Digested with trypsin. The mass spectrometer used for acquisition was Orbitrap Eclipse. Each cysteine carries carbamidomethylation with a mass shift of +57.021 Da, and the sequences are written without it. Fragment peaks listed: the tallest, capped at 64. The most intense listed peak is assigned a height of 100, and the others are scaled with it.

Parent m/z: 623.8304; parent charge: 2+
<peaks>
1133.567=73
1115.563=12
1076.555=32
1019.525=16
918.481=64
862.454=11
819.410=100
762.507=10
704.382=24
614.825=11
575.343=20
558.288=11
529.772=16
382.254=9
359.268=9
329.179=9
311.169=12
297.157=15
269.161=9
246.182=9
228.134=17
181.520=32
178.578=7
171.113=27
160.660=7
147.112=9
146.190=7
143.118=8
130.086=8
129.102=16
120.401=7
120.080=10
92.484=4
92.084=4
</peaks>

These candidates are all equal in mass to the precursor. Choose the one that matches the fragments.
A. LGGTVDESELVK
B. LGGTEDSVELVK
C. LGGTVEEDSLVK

It's A: LGGTVDESELVK. b and y ion matches: 13 for A, 10 for B and 11 for C.

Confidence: high
Peak labels: 819.410 = y7 | 1133.567 = y11 | 918.481 = y8 | 1076.555 = y10 | 171.113 = b2 | 704.382 = y6 | 575.343 = y5 | 228.134 = b3 | 1019.525 = y9 | 529.772 = y10-H2O^2 | 129.102 = y1-H2O | 311.169 = b4-H2O | 1115.563 = y11-H2O | 614.825 = parent-H2O^2 | 558.288 = y11-H2O^2 | 359.268 = y3 | 329.179 = b4 | 147.112 = y1 | 246.182 = y2 | 130.086 = y1-NH3 | 143.118 = a2